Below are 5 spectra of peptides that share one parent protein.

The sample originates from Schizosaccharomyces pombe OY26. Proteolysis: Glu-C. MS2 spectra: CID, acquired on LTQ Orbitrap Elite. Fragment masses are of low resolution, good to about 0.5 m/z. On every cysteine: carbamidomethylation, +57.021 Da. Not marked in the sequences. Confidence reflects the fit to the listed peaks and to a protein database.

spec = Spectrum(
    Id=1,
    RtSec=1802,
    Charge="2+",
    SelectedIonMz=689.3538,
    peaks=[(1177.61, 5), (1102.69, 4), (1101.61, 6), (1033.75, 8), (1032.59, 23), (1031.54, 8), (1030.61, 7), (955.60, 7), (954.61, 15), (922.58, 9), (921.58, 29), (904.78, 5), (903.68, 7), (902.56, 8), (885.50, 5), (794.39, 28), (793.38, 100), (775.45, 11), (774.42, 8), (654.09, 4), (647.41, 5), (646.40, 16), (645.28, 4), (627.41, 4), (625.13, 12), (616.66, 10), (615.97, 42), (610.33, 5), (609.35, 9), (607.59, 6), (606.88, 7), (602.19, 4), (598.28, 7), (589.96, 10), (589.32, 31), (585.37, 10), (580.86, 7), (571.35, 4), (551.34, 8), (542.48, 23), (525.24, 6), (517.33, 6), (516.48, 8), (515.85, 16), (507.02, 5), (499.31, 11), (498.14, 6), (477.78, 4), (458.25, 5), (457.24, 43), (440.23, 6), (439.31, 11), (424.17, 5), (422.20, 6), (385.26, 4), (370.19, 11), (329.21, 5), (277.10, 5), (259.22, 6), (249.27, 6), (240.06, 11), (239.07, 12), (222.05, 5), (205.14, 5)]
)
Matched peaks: y7+ = 793.38 | b4+ = 457.24 | b11++ = 615.97 | y10++ = 589.32 | y8+ = 921.58 | y7+ M+1 = 794.39 | y9-NH3+ = 1032.59 | b9+ = 954.61 | b4-H2O+ = 439.31 | y7-H2O+ = 775.45 | b5+ = 585.37 | y5+ = 609.35 | y8+ M+1 = 922.58 | y9-NH3+ M+1 = 1033.75 | b10++ = 551.34 | y9-H2O+ = 1031.54 | b9+ M+1 = 955.60 | b10+ = 1101.61 | y2-H2O+ = 259.22 | y2+ = 277.10 | y3+ = 424.17 | b3+ = 329.21 | b4+ M+1 = 458.25 | y5+ M+1 = 610.33 | y10+ = 1177.61 | b10+ M+1 = 1102.69
Top hit: AEKQKPSGKFEE
Match probability: 99%

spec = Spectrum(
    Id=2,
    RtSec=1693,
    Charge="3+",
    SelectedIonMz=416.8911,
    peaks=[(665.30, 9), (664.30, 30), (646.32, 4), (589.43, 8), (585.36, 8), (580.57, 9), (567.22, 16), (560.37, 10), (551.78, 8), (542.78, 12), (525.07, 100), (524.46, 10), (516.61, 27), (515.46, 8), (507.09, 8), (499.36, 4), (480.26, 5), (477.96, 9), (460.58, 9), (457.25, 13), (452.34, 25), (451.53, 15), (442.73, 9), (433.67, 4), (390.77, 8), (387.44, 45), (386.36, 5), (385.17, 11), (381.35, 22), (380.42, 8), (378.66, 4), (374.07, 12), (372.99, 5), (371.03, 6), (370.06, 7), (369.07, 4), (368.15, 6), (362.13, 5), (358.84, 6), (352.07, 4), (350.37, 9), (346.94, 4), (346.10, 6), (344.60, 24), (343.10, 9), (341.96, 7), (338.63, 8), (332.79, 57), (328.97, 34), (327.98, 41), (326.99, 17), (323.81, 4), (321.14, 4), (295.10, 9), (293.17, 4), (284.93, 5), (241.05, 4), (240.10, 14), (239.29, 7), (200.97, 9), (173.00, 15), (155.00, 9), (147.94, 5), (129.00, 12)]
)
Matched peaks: y9++ = 525.07 | y6++ = 332.79 | y6+ = 664.30 | y5+ = 567.22 | a2+ = 173.00 | b4+ = 457.25 | b7++ = 385.17 | b9++ = 477.96 | y6+ M+1 = 665.30 | y2+ = 295.10 | y8++ = 460.58 | b2+ = 200.97 | y10++ = 589.43 | b5+ = 585.36 | y4+ = 480.26 | y1+ = 147.94 | b5++ = 293.17
Top hit: AEKQKPSGKFE
Match probability: 99%

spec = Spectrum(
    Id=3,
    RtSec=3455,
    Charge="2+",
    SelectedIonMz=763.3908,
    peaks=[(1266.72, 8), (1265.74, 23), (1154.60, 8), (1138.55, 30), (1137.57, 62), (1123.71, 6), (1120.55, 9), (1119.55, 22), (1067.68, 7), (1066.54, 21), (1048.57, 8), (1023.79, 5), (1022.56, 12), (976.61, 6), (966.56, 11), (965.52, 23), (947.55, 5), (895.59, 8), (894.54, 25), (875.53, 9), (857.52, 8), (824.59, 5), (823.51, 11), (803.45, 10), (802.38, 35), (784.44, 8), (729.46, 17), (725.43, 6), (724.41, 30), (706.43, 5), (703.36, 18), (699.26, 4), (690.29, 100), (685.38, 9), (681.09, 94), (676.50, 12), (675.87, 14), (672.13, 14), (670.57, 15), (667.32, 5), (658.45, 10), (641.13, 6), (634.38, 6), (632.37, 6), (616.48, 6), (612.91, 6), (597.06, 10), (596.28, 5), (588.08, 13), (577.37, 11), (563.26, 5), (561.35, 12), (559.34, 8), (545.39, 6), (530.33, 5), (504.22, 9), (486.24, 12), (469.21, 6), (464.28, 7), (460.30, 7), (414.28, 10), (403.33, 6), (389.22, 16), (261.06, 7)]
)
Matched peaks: b13++ = 690.29 | b13-H2O++ = 681.09 | b11+ = 1137.57 | b8+ = 802.38 | b11+ M+1 = 1138.55 | y6+ = 724.41 | y8+ = 894.54 | b9+ = 965.52 | b12+ = 1265.74 | b11-H2O+ = 1119.55 | b10+ = 1066.54 | b7+ = 703.36 | y3+ = 389.22 | y12++ = 670.57 | y9+ = 1022.56 | y5+ = 561.35 | b5-H2O+ = 486.24 | y7+ = 823.51 | b9+ M+1 = 966.56 | b8+ M+1 = 803.45 | b7-H2O+ = 685.38 | b5+ = 504.22 | b12+ M+1 = 1266.72 | y8+ M+1 = 895.59 | b8-H2O+ = 784.44 | b10-H2O+ = 1048.57 | y4+ = 460.30 | y2+ = 261.06 | b10+ M+1 = 1067.68 | y10+ = 1123.71 | b6+ = 632.37 | y11++ = 612.91 | y6+ M+1 = 725.43 | b9-H2O+ = 947.55 | y7+ M+1 = 824.59 | y6-H2O+ = 706.43
Top hit: GEDTTKAVYTAKLE
Match probability: 99%

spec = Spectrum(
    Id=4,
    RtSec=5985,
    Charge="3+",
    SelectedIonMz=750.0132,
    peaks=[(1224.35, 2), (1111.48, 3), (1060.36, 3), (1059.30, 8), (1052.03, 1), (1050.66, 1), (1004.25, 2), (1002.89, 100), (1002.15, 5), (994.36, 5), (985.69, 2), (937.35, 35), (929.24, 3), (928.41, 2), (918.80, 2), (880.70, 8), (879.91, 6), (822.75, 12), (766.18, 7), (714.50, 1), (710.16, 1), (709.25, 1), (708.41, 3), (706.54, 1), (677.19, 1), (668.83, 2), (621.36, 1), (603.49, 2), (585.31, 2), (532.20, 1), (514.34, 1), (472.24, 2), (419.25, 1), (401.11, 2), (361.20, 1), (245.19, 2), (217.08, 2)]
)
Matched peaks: y17++ = 1002.89 | y16++ = 937.35 | y14++ = 822.75 | y18++ = 1059.30 | y13++ = 766.18 | y15++ = 879.91 | y12++ = 708.41 | y17+++ = 668.83 | b4-H2O+ = 472.24
Top hit: MIMNDIDASSFIKRSDFEE
Match probability: 99%

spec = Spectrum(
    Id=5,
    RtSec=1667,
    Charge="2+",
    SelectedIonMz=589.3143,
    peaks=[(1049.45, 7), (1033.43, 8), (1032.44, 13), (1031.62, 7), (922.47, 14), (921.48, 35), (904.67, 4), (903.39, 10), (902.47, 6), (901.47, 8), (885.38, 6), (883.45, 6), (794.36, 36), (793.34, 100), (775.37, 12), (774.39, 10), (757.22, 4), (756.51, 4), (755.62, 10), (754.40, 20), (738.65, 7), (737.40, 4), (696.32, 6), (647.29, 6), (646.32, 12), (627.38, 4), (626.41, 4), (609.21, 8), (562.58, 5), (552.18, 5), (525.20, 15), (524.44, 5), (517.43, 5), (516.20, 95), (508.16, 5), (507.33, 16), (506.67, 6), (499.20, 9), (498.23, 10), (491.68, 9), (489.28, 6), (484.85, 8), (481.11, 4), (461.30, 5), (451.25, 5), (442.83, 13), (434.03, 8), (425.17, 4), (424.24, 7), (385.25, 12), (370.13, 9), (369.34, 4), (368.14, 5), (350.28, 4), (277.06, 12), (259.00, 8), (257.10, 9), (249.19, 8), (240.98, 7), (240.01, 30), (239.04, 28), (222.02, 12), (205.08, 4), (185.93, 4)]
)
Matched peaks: y7+ = 793.34 | y9-H2O++ or b9++ = 516.20 | y7+ M+1 = 794.36 | y8+ = 921.48 | b2-NH3+ = 240.01 | b2-H2O+ = 239.04 | b7+ = 754.40 | y9++ = 525.20 | y8+ M+1 = 922.47 | y9-NH3+ = 1032.44 | y7-H2O+ = 775.37 | b3+ = 385.25 | y2+ = 277.06 | y8-H2O+ = 903.39 | b2+ = 257.10 | y2-H2O+ = 259.00 | b8+ = 901.47 | y9-NH3+ M+1 = 1033.43 | y3+ = 424.24 | y9+ = 1049.45 | y6+ = 696.32 | b8+ M+1 = 902.47 | b8-H2O+ = 883.45 | y4+ = 552.18 | y8++ = 461.30 | b3-NH3+ = 368.14 | b7-NH3+ = 737.40 | b6+ = 626.41
Top hit: KQKPSGKFEE
Match probability: 99%

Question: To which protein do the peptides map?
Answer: Heat shock protein homolog pss1 (pss1, O59838).

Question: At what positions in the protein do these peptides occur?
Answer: MIMNDIDASSFIKRSDFEE (292-310), GEDTTKAVYTAKLE (625-638), AEKQKPSGKFE (677-687), AEKQKPSGKFEE (677-688), KQKPSGKFEE (679-688).

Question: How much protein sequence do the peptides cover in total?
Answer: 45 out of 720 residues (6%).